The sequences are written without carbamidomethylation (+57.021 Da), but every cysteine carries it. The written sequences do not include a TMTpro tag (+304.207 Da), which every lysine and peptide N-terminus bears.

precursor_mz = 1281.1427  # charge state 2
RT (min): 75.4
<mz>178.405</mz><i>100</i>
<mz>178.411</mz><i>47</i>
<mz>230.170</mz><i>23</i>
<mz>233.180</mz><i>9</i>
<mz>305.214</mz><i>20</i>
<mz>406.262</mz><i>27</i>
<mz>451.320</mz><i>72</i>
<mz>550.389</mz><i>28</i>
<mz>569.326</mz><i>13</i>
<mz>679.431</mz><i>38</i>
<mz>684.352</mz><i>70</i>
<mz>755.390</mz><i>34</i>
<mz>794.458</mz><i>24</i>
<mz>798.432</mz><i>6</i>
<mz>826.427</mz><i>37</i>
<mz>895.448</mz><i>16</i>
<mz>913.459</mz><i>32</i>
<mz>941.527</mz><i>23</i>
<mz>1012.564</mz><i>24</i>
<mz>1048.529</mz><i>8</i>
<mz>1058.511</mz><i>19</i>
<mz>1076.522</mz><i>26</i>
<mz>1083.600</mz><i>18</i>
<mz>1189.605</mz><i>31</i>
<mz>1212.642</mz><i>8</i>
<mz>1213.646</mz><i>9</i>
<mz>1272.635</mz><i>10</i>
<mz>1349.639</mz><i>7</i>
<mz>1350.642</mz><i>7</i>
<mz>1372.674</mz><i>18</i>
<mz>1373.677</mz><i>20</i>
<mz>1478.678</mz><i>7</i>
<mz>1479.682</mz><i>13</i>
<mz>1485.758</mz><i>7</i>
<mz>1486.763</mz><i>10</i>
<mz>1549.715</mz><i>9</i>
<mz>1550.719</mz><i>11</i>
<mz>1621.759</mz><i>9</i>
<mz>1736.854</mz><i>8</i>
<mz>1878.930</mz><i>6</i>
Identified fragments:
* 451.32 = y1 +K
* 550.39 = y2 +V
* 679.43 = y3 +E
* 794.46 = y4 +D
* 941.53 = y5 +F
* 1012.56 = y6 +A
* 1083.60 = y7 +A
* 1212.64 = y8 +E
* 1372.67 = y9 +C
* 1485.76 = y10 +I
* 406.26 = b1 +T
* 569.33 = b2 +Y
* 684.35 = b3 +D
* 755.39 = b4 +A
* 826.43 = b5 +A
* 913.46 = b6 +S
* 1076.52 = b7 +Y
* 1189.61 = b8 +I
* 1349.64 = b9 +C
* 1478.68 = b10 +E
* 1549.72 = b11 +A
* 895.45 = b6-H2O
* 1058.51 = b7-H2O
* 798.43 = a5
* 1048.53 = a7
* 1272.64 = p-NH3(2+)
* 305.21 = cleaved tag
* 1213.65 = y8 13C
* 1350.64 = b9 13C
* 1373.68 = y9 13C
* 1486.76 = y10 13C
* 1550.72 = b11 13C
Sequence: TYDAASYICEAAFDEVK
Confidence in the match: very strong, 99%
Calculated mass: 2560.2653 Da
Explained intensity: 76%
Bond coverage: 16 of 16
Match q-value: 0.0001
From protein: Lamina-associated polypeptide 2, isoform alpha (TMPO, P42166)
Protein's organism: Homo sapiens
Neutral mass: 2560.271 Da

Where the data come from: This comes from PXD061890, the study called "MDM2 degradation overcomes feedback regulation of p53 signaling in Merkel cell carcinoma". The analysed material came from Homo sapiens. Digestion enzyme: trypsin. Fragmentation was carried out by HCD, with Orbitrap Fusion Lumos as the instrument.